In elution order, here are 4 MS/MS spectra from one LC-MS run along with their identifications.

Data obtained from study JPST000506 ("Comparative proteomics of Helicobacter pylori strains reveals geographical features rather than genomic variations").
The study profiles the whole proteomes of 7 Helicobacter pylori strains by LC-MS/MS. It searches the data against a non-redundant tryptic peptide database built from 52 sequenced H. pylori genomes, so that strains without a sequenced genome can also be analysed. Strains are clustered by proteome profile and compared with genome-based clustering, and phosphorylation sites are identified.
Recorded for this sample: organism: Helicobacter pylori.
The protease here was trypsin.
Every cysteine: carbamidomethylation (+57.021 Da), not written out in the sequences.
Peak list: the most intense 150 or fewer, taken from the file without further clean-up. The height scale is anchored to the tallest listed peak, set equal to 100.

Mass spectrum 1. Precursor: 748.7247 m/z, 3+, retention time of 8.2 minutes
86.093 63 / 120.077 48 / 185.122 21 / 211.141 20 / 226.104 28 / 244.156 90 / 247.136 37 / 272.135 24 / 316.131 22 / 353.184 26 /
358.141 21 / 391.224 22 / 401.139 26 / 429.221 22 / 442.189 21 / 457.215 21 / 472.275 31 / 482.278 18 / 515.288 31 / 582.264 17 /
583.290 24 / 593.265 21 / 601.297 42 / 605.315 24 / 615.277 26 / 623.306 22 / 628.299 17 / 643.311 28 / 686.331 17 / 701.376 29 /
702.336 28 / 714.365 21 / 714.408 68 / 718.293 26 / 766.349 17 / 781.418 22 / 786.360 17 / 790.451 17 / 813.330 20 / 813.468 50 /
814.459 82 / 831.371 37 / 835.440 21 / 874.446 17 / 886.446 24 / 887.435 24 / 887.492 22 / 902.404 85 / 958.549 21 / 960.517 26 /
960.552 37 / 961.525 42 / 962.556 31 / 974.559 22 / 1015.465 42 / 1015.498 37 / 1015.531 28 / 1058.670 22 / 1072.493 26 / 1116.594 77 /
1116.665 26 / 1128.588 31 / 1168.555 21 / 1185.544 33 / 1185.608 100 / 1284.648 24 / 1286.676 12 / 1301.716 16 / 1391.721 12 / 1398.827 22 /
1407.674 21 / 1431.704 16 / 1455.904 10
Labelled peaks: 1185.608 = b11 | 902.404 = b8 | 714.408 = y6 | 86.093 = immonium L/I | 813.468 = y7 | 960.552 = y8 | 1015.498 = b9 | 472.275 = y4 | 1128.588 = b10 | 1284.648 = b12 | 1168.555 = b11-NH3
Sequence: AISEKEDELLGVFVLEDLPK 0.90
PTMs: none
Stretches of unproven order: A1-E8, L15-E16, D17-K20

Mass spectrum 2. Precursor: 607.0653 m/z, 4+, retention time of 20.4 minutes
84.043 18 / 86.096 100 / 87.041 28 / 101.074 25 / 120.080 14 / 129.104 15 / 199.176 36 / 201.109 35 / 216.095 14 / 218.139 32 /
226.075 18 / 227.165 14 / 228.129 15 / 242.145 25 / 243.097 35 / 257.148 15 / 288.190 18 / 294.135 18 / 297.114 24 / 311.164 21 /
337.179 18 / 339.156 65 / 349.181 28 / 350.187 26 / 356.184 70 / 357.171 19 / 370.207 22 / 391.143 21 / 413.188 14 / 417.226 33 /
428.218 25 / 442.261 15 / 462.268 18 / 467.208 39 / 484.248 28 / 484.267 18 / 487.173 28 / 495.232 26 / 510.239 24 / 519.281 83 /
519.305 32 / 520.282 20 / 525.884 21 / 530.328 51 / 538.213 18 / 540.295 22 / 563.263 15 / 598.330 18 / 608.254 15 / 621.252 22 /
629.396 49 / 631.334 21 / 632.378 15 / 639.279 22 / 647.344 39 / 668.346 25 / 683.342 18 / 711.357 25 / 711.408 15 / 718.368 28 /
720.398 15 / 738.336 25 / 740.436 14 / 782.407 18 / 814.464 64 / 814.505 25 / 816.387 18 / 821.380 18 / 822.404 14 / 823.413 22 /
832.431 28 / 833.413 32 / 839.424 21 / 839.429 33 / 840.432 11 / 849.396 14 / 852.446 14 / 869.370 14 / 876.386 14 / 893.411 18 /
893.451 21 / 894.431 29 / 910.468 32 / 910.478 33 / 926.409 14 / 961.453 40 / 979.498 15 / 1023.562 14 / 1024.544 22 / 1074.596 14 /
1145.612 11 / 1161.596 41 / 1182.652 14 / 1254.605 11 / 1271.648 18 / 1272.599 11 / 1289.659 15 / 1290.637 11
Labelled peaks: 86.096 = immonium L/I | 1161.596 = y11 | 647.344 = y6 | 839.429 = b7 | 910.478 = b8 | 519.305 = y5 | 484.248 = b4 | 832.431 = y8 | 893.451 = b8-NH3 | 1271.648 = y12-H2O | 462.268 = y4 | 1289.659 = y12 | 822.404 = b7-NH3 | 1023.562 = b9 | 840.432 = b7 M+1 | 1272.599 = y12-NH3
Sequence: QNIQLNQALIQSLENAQGLMAK 0.90
PTMs: none
Stretches of unproven order: Q1-Q4, L5-Q7, S12-E14, N15-A16, L19-K22

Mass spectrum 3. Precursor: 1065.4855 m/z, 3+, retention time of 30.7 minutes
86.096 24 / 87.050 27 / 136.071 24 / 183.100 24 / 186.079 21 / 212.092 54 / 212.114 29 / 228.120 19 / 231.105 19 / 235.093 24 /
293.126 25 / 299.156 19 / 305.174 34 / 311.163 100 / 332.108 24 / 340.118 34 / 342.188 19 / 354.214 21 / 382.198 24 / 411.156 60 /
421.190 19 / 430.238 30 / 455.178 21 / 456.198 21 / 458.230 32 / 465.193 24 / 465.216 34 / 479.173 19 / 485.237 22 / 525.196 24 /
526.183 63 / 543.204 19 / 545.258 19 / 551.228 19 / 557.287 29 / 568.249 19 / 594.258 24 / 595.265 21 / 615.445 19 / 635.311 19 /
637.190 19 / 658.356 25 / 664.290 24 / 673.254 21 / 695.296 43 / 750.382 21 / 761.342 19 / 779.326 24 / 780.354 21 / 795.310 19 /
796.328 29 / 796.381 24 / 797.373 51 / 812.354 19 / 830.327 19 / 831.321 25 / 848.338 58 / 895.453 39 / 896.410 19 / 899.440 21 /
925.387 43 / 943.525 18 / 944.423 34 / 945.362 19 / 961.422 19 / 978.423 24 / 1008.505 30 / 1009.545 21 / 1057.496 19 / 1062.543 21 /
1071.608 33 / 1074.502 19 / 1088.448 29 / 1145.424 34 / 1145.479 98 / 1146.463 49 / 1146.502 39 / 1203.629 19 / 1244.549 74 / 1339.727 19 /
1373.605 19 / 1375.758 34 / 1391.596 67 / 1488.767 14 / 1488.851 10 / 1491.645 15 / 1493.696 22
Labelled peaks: 1145.479 = y10 | 1244.549 = y11 | 1391.596 = y12 | 526.183 = b5-NH3 | 411.156 = b4-NH3 | 848.338 = b8 | 695.296 = y6 | 925.387 = y8 | 465.216 = y4 | 340.118 = b3-NH3 | 305.174 = y3 | 944.423 = b9-NH3 | 1088.448 = y9 | 831.321 = b8-NH3 | 594.258 = y5 | 86.096 = immonium L/I | 779.326 = y7-NH3 | 525.196 = b5-H2O | 1493.696 = b14 | 673.254 = b6-NH3 | 543.204 = b5 | 1057.496 = b10-NH3 | 830.327 = b8-H2O | 961.422 = b9 | 1074.502 = b10 | 1373.605 = y12-H2O
Sequence: QNNADFSAILNAYAPNVFVGYETTECSAK 0.90
PTMs: only the fixed ones
Stretches of unproven order: Q1-D5, F6-A8, N11-A14, P15-V17, E22-T23, S27-K29

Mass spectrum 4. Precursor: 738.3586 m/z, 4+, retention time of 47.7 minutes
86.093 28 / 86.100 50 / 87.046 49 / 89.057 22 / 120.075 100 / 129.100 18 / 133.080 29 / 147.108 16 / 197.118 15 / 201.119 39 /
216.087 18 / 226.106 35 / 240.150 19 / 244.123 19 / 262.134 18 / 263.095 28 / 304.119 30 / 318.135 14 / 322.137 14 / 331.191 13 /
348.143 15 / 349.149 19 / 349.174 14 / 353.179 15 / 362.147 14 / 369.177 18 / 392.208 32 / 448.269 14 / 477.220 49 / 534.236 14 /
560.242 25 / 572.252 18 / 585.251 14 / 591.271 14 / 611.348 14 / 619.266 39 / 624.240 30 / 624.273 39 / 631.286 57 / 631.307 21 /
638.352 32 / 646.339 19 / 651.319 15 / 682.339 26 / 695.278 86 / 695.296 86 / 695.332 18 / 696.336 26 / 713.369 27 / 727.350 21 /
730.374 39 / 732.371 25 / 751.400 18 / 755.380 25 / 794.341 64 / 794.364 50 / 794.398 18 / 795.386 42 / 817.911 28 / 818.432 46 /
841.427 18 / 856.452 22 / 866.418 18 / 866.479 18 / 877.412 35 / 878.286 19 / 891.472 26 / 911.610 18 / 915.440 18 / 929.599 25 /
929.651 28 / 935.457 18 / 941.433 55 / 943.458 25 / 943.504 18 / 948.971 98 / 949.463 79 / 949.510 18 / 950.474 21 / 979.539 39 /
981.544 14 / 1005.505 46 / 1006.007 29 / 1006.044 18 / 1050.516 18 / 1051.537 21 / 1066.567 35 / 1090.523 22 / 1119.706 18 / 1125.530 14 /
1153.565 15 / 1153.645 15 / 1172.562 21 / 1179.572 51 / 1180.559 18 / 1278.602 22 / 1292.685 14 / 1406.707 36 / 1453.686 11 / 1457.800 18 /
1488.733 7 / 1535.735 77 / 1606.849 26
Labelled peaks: 948.971 = b17++ | 695.296 = y7 | 1535.735 = b14 | 941.433 = y9 | 794.364 = y8 | 477.220 = y5 | 1005.505 = b18++ | 624.273 = y6 | 201.119 = a2 | 1406.707 = b13 | 304.119 = y6-NH3++ | 1006.007 = b18++ M+1 | 86.093 = immonium L/I | 817.911 = b15++ | 891.472 = b16++ | 244.123 = y2-H2O | 646.339 = b12++ | 935.457 = b26+++ | 129.100 = y1-H2O | 262.134 = y2 | 349.174 = y3
Sequence: IDKPAAEPDRVVDEVFDLFVAM[+15.9949]GASDK 0.90
PTMs: oxidation on M22
Stretches of unproven order: I1-V12, G23-A24